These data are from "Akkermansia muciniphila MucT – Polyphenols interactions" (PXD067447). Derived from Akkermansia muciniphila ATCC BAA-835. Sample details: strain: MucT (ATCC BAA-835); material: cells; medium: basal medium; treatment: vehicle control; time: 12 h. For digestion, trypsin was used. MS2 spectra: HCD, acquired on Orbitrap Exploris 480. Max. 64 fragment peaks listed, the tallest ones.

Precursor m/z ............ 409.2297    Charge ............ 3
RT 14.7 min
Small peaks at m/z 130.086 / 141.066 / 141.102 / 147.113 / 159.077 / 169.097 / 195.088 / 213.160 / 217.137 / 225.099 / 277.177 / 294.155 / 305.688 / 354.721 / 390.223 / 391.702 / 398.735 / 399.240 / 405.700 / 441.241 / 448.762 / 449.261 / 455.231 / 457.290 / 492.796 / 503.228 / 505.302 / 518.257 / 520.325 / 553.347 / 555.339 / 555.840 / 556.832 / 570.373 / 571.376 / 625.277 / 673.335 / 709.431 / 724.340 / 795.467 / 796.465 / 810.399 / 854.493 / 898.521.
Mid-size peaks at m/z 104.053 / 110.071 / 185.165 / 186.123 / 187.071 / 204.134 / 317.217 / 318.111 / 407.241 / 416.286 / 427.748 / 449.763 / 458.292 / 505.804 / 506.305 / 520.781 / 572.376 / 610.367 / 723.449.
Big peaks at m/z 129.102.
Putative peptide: GKGEMIGHVLGK
How sure: firm
PTMs: none; Formula: C53H92N16O15S; Theoretical neutral mass: 1224.6649 Da; Precursor mass error: +1.9 ppm; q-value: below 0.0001; Residues the ladder does not order: G3-E4
Fragment ions: 147.113 = y1, 204.134 = y2, 317.217 = y3, 416.286 = y4, 553.347 = y5, 277.177 = y5(2+), 610.367 = y6, 305.688 = y6(2+), 723.449 = y7, 854.493 = y8, 427.748 = y8(2+), 520.781 = y10(2+), 390.223 = y11(3+), 186.123 = b2, 503.228 = b5, 673.335 = b7, 810.399 = b8, 405.700 = b8(2+), 455.231 = b9(2+), 129.102 = y1-H2O, 130.086 = y1-NH3, 169.097 = b2-NH3, 294.155 = internal GHV, 318.111 = internal GEM, 407.241 = internal IGHV, 104.053 = immonium M, 110.071 = immonium H